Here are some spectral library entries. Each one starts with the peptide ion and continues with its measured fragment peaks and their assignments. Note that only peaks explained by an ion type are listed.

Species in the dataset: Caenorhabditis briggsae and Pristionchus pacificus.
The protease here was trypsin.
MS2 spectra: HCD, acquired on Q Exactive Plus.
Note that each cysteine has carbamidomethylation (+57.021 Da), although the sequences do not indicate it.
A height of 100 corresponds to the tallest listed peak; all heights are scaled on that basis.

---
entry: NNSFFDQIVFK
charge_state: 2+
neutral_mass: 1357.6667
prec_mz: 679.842
mz: [120.081, 129.102, 130.087, 147.113, 184.072, 201.098, 202.083, 207.113, 212.067, 219.150, 229.093, 235.108, 244.094, 247.144, 276.171, 288.130, 294.182, 298.115, 299.097, 316.125, 357.178, 391.160, 393.251, 445.185, 446.172, 504.249, 506.334, 556.791, 634.392, 670.839, 671.330, 749.420, 896.488, 1043.557, 1112.570, 1130.590]
I: [40, 12, 9, 32, 39, 16, 5, 6, 56, 3, 100, 4, 4, 3, 5, 3, 49, 42, 21, 27, 6, 6, 27, 9, 5, 6, 9, 4, 13, 5, 9, 37, 80, 52, 5, 52]
label: ["Imm-F", "y1-H2O", "y1-NH3", "y1", "NS-H2O internal", "a2", "NS internal", "SF-CO internal", "b2-NH3", "VF-CO internal", "b2", "SF internal", "DQ internal", "VF internal", "y2-H2O", "a3", "y2", "b3-H2O", "b3-NH3", "b3", "DQI internal", "FDQ internal", "y3", "b4-H2O", "b4-NH3", "FDQI internal", "y4", "y9-H2O(2+)", "y5", "parent-H2O(2+)", "parent-NH3(2+)", "y6", "y7", "y8", "y9-H2O", "y9"]
P(correct): 0.99

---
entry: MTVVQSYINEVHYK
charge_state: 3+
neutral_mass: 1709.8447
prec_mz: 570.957
mz: [129.103, 130.086, 136.076, 147.113, 205.101, 215.085, 233.096, 310.176, 314.153, 332.164, 447.235, 546.307, 628.315, 631.815, 632.308, 640.821, 675.346, 690.351, 739.886, 789.391, 902.474, 1065.542, 1152.578, 1280.628]
I: [74, 13, 100, 23, 47, 34, 33, 18, 21, 10, 29, 14, 9, 16, 27, 12, 13, 17, 8, 50, 35, 16, 58, 15]
label: ["y1-H2O", "y1-NH3", "Imm-Y", "y1", "a2", "b2-H2O", "b2", "y2", "b3-H2O", "b3", "y3", "y4", "b6-H2O", "y10-H2O(2+)", "y10-NH3(2+)", "y10(2+)", "y5", "y11(2+)", "y12(2+)", "y6", "y7", "y8", "y9", "y10"]
P(correct): 0.99

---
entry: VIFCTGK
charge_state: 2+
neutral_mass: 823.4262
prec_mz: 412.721
mz: [72.082, 74.061, 84.082, 86.097, 120.081, 129.103, 130.087, 147.113, 185.165, 204.135, 213.160, 287.171, 305.182, 306.645, 308.106, 465.211, 612.281, 725.363]
I: [93, 10, 9, 100, 25, 12, 5, 8, 88, 5, 20, 3, 14, 2, 3, 7, 61, 10]
label: ["Imm-V", "Imm-T", "Imm-K-NH3", "Imm-L/I", "Imm-F", "y1-H2O", "y1-NH3", "y1", "a2", "y2", "b2", "y3-H2O", "y3", "y5(2+)", "FC internal", "y4", "y5", "y6"]
P(correct): 0.98

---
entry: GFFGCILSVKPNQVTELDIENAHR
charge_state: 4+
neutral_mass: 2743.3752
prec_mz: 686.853
mz: [199.180, 201.123, 205.097, 218.060, 227.176, 246.127, 274.121, 312.181, 331.144, 342.204, 352.165, 365.128, 370.196, 383.217, 387.203, 409.187, 444.228, 478.215, 484.250, 497.259, 540.277, 588.638, 599.301, 626.301, 650.671, 651.007, 726.061, 739.384, 779.407, 798.415, 818.409, 847.440, 854.411, 882.456, 931.994, 967.000, 967.497, 975.506, 1023.543, 1032.051, 1088.594, 1096.547, 1197.592, 1296.659, 1635.801]
I: [12, 14, 80, 34, 16, 28, 29, 17, 29, 30, 18, 62, 23, 14, 27, 11, 10, 18, 18, 44, 9, 9, 23, 68, 26, 36, 23, 44, 22, 46, 50, 29, 100, 35, 14, 12, 49, 57, 11, 71, 25, 37, 66, 9, 10]
label: ["IL-CO internal", "LS internal", "b2", "GC internal", "IL internal", "CI-CO internal", "CI internal", "y2", "GCI internal", "LDI internal", "b3", "FGC internal", "y6(2+)", "y3", "CIL internal", "b4", "GCIL internal", "FGCI internal", "y8(2+)", "y4", "PNQVT internal", "y15(3+)", "y10(2+)", "y5", "y17(3+)", "y17(3+) M+1", "y19(3+)", "y6", "y20(3+)", "y21(3+)", "y14(2+)", "y22(3+)", "y7", "y15(2+)", "y16(2+)", "y17-NH3(2+)", "y8", "y17(2+)", "y18-NH3(2+)", "y18(2+)", "y19(2+)", "y9", "y10", "y11", "y14"]
P(correct): 0.99

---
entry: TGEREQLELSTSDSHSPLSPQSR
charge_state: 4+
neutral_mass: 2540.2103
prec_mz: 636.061
mz: [175.119, 201.123, 215.139, 243.134, 342.159, 351.166, 399.195, 407.705, 444.220, 463.222, 463.720, 472.228, 487.264, 504.766, 528.773, 548.282, 573.268, 574.294, 605.794, 640.308, 649.313, 683.312, 690.828, 699.834, 701.322, 734.344, 743.350, 784.433, 790.888, 795.053, 799.892, 814.066, 814.406, 855.409, 864.413, 871.466, 915.450, 926.419, 943.449, 1008.523, 1056.541]
I: [11, 9, 7, 12, 7, 13, 5, 17, 7, 9, 14, 44, 24, 6, 14, 11, 9, 21, 10, 6, 28, 6, 9, 48, 45, 22, 100, 63, 15, 8, 71, 8, 47, 16, 26, 27, 6, 7, 73, 6, 14]
label: ["y1", "LS internal", "LE-CO internal", "LE internal", "b6-H2O(2+)", "b6(2+)", "b7-NH3(2+)", "b7(2+)", "b4", "b8-H2O(2+)", "b8-NH3(2+)", "b8(2+)", "y4", "y9(2+)", "b9(2+)", "y10(2+)", "b5", "y5", "y11(2+)", "y12-H2O(2+)", "y12(2+)", "b6-H2O", "y13-H2O(2+)", "y13(2+)", "b6", "y14-H2O(2+)", "y14(2+)", "y7", "y15-H2O(2+)", "y21(3+)", "y15(2+)", "y22(3+)", "b7", "y16-H2O(2+)", "y16(2+)", "y8", "a8", "b8-NH3", "b8", "y9", "b9"]
P(correct): 0.99

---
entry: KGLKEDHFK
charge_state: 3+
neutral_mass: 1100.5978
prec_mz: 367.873
mz: [84.045, 84.081, 86.097, 101.108, 102.056, 110.072, 120.081, 129.103, 130.087, 141.102, 143.118, 147.113, 169.097, 171.113, 216.123, 253.093, 273.639, 285.134, 294.182, 327.677, 329.153, 361.869, 362.198, 396.208, 402.206, 404.720, 431.242, 458.748, 469.744, 478.256, 478.752, 487.260, 546.269, 657.299, 675.308, 803.399]
I: [4, 100, 10, 3, 3, 6, 9, 41, 8, 2, 8, 11, 4, 3, 4, 2, 3, 2, 5, 2, 2, 5, 47, 4, 6, 4, 4, 2, 4, 5, 9, 27, 3, 2, 5, 3]
label: ["Imm-E-H2O", "Imm-K-NH3", "Imm-L/I", "a1", "Imm-E", "Imm-H", "Imm-F", "y1-H2O", "y1-NH3", "b3-H2O(2+)", "GL-CO internal", "y1", "b2-NH3", "GL internal", "y3(2+)", "DH internal", "y4(2+)", "HF internal", "y2", "b6-NH3(2+)", "y5-H2O(2+)", "parent-H2O(3+)", "parent-NH3(3+)", "b7-NH3(2+)", "y6(2+)", "b7(2+)", "y3", "y7(2+)", "b8-NH3(2+)", "b8(2+)", "y8-NH3(2+)", "y8(2+)", "y4", "y5-H2O", "y5", "y6"]
P(correct): 0.99